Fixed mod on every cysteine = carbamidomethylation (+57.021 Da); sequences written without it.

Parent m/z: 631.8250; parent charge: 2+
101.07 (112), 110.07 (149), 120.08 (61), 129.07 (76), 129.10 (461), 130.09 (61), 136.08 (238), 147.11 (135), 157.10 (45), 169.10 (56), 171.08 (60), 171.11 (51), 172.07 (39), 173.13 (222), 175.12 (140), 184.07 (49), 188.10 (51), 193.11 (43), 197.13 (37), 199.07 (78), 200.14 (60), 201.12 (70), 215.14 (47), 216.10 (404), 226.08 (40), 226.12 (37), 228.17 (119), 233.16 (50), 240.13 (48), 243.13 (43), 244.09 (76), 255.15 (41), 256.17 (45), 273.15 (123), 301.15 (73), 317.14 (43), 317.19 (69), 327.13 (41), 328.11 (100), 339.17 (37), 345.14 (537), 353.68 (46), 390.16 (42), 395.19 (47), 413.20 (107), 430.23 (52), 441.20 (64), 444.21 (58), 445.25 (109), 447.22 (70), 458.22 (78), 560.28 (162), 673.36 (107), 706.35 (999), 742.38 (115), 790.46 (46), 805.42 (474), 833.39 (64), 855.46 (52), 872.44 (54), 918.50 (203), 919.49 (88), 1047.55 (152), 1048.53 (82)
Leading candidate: TNEIVPYEAAR (99%)
Molecular formula: C55H87N15O19; Calculated mass: 1261.6303 Da; Mass error: +4.1 ppm; Share of listed intensity explained: 54%; Bond coverage: 6 of 10; From protein: PPIC-type PPIASE domain protein (HMP0721_0640, E6MF57); Species: Pseudoramibacter alactolyticus; Neutral mass: 1261.635 Da
Fragment ions: 175.12: y1 +R, 317.19: y3 +AA, 706.35: y6 +PYE, 353.68: y6^2, 805.42: y7 +V, 918.50: y8 +I, 1047.55: y9 +E, 216.10: b2 +TN, 345.14: b3 +E, 458.22: b4 +I, 199.07: b2-NH3, 327.13: b3-H2O, 328.11: b3-NH3, 441.20: b4-NH3, 188.10: a2, 317.14: a3, 430.23: a4, 197.13: VP internal, 215.14: EI-CO internal, 226.08: NE-H2O internal, 243.13: EI internal, 244.09: NE internal, 390.16: PYE internal, 136.08: Y immonium

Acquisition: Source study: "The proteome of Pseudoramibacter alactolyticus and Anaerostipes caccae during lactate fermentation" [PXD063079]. Species listed for the study: Anaerostipes caccae and Pseudoramibacter alactolyticus. Digested with trypsin. MS instrument: Q Exactive | fragmentation: HCD.